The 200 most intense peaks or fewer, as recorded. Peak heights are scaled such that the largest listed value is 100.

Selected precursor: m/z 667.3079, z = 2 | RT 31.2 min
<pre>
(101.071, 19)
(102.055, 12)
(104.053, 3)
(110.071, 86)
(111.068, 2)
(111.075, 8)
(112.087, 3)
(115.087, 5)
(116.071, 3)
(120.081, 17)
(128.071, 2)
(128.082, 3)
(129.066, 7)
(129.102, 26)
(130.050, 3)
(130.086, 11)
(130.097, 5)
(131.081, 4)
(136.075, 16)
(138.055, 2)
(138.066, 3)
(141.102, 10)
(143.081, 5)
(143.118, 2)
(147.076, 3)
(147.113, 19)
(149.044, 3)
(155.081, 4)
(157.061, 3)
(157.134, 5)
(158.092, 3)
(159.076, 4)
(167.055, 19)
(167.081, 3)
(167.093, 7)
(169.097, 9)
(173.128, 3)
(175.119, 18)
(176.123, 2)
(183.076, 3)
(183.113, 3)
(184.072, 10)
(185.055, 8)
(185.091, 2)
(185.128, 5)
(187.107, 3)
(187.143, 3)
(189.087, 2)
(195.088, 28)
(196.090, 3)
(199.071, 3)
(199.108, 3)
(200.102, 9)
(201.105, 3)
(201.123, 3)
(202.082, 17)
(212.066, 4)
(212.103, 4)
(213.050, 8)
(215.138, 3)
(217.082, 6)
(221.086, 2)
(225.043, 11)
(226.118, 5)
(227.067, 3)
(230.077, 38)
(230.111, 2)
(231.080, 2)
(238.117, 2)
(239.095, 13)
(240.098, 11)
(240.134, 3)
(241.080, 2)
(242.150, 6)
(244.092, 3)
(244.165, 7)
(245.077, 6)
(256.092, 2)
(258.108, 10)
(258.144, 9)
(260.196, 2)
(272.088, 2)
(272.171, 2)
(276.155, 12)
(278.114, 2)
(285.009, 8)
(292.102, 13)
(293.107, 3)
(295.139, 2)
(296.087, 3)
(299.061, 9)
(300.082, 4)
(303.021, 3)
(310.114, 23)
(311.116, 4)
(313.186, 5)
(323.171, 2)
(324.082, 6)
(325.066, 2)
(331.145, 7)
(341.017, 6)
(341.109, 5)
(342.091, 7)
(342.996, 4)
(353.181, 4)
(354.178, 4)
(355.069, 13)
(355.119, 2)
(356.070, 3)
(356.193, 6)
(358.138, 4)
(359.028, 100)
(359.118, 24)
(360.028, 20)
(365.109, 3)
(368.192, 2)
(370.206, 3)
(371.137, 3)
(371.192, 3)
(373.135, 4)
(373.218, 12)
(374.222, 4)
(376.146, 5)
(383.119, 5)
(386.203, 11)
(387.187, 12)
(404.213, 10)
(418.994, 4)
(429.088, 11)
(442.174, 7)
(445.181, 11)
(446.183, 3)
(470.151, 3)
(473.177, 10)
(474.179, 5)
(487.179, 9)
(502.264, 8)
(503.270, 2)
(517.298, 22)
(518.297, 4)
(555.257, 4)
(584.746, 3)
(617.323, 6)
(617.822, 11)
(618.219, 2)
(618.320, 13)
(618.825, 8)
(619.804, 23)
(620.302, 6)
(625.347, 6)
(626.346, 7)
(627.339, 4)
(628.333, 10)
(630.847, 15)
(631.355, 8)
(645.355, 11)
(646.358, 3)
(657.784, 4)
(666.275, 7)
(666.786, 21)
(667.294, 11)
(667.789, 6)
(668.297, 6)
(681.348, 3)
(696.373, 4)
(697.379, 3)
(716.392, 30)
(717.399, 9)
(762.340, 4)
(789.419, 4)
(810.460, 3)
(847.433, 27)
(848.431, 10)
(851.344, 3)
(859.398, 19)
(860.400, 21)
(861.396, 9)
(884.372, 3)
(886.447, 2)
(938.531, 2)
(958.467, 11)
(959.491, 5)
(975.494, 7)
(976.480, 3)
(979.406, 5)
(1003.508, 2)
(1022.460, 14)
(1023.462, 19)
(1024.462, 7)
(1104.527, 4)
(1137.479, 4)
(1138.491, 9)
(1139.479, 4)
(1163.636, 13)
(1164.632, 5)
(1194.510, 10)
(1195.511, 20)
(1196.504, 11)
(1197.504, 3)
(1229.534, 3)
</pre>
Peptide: NDEQMAQLQEK 0.99
Mods: none; Molecular formula: C53H88N16O22S; Precursor error: +2.4 ppm; Explained intensity: 27%; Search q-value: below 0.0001; From protein: Protein lava lamp (lva, Q8MSS1); Location: 2292-2302
What each peak is: y1 +K (147.113), y2 +E (276.155), y3 +Q (404.213), y4 +L (517.298), y5 +Q (645.355), y6 +A (716.392), y7 +M (847.433), y8 +Q (975.494), y9 +E (1104.527), b2 +ND (230.077), b3 +E (359.118), b4 +Q (487.179), b5 +M (618.219), y1-H2O (129.102), y1-NH3 (130.086), y2-H2O (258.144), y3-H2O (386.203), y3-NH3 (387.187), y5-H2O (627.339), y5-NH3 (628.333), y8-NH3 (958.467), b2-H2O (212.066), b2-NH3 (213.050), b3-H2O (341.109), b3-NH3 (342.091), b4-NH3 (470.151), a2 (202.082), internal AQL (313.186), internal QMA (331.145), internal LQE-H2O (353.181), internal QLQ (370.206), internal LQE (371.192), internal DEQ (373.135), imm(Q) (101.071), imm(E) (102.055), imm(M) (104.053), b2 13C (231.080), y4 13C (518.297), y5 13C (646.358), y6 13C (717.399), y7 13C (848.431)

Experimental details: Material from Drosophila melanogaster was analysed. Proteolytic enzyme: trypsin. Recorded with HCD fragmentation (instrument: Q Exactive).